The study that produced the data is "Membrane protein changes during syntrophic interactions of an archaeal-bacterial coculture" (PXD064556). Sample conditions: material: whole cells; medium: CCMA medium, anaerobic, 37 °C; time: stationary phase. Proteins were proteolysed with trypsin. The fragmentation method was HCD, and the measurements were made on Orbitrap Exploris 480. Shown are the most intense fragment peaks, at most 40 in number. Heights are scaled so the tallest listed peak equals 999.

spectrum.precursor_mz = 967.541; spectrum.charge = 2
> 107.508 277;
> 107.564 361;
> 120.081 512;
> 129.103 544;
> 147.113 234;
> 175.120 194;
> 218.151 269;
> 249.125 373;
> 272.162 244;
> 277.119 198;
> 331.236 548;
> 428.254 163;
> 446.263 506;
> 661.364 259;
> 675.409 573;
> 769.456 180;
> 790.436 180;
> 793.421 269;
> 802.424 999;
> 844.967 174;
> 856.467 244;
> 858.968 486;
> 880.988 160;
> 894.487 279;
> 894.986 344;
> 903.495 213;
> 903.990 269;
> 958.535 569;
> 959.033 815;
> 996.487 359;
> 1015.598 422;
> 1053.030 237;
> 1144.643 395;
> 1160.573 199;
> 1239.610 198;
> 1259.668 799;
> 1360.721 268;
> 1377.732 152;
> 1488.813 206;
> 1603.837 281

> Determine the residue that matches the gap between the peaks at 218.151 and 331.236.
The distance between the peaks is 113.085, which fits the residue mass of leucine or isoleucine (L/I), 113.084.

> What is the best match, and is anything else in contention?
GLTILDRFVEDTKDLAK
Confidence: secure

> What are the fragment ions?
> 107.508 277 n/a;
> 107.564 361 n/a;
> 120.081 512 immonium F;
> 129.103 544 y1-H2O+;
> 147.113 234 y1+;
> 175.120 194 n/a;
> 218.151 269 y2+;
> 249.125 373 n/a;
> 272.162 244 b3+;
> 277.119 198 n/a;
> 331.236 548 y3+;
> 428.254 163 y4-H2O+;
> 446.263 506 y4+;
> 661.364 259 y11++;
> 675.409 573 y6+;
> 769.456 180 b7+;
> 790.436 180 y7+;
> 793.421 269 b14-H2O++;
> 802.424 999 b14++;
> 844.967 174 n/a;
> 856.467 244 n/a;
> 858.968 486 b15++;
> 880.988 160 n/a;
> 894.487 279 b16++;
> 894.986 344 b16++ isotope;
> 903.495 213 n/a;
> 903.990 269 n/a;
> 958.535 569 prec-H2O++;
> 959.033 815 prec-NH3++;
> 996.487 359 n/a;
> 1015.598 422 b9+;
> 1053.030 237 n/a;
> 1144.643 395 b10+;
> 1160.573 199 n/a;
> 1239.610 198 n/a;
> 1259.668 799 b11+;
> 1360.721 268 b12+;
> 1377.732 152 n/a;
> 1488.813 206 b13+;
> 1603.837 281 b14+

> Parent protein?
Translation initiation factor IF-3 (infC, Q728R6, Nitratidesulfovibrio vulgaris), residues 138 to 154.

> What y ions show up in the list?
y1, y2, y3, y4, y6, y7 and y11.